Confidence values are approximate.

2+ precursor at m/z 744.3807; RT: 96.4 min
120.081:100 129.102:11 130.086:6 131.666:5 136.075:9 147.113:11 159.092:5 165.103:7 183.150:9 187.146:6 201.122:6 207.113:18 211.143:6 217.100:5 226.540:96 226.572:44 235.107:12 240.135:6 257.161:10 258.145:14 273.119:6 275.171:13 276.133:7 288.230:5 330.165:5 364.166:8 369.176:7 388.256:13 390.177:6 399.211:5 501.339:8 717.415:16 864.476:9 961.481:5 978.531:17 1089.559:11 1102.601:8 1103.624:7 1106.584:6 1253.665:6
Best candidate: FSFQNFSELLQK
How sure: 0.99
PTMs: none
Elemental formula: C70H102N16O20
Precursor error: +0.8 ppm
Bonds covered: 9 of 11
Source protein: ABC transporter permease (CBS1_04830, A0ABX5QRX3)
Location: 189-200
Neutral mass: 1486.747 Da
Residues the ladder does not order: F1-S2, S7-E8
Fragment annotation: 120.081 = Imm-F, 129.102 = y1-H2O, 130.086 = y1-NH3, 147.113 = y1, 207.113 = a2, 235.107 = b2, 257.161 = y2-H2O, 258.145 = y2-NH3, 275.171 = y2, 276.133 = internal-FQ, 330.165 = internal-SEL, 364.166 = b3-H2O, 388.256 = y3, 390.177 = internal-FQN, 501.339 = y4, 717.415 = y6, 864.476 = y7, 978.531 = y8, 1089.559 = y9-NH3, 1106.584 = y9

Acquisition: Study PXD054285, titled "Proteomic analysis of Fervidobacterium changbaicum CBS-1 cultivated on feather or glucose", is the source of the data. The sample derives from Fervidobacterium changbaicum. The peptides come from proteins digested with trypsin. What were the spectra measured on? Orbitrap Exploris 480.